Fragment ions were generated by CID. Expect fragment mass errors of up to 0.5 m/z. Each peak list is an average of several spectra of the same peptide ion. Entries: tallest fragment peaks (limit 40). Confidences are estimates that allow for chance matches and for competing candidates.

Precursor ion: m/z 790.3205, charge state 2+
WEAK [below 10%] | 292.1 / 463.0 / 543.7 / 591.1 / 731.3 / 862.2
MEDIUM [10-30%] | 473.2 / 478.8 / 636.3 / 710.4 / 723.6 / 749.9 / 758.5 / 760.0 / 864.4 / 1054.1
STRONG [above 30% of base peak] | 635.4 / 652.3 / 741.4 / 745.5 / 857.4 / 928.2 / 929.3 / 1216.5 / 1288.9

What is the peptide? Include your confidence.
YQFNVAM[Oxidation]AC[Carbamidomethyl]DGC[Carbamidomethyl]K
Confidence in the match: 99%

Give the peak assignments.
y6: 710.4
y7: 857.4
y8: 928.2
y11: 1288.9
b2: 292.1
b5: 652.3
b6: 723.6
b10: 1216.5
b5-NH3: 635.4
y8 M+1: 929.3

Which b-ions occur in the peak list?
b2, b5, b6 and b10.

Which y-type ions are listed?
y6, y7, y8 and y11.

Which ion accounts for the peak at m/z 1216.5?
That's b10 at m/z 1216.5, in other words the first 10 residues (YQFNVAMACD), charge 1+.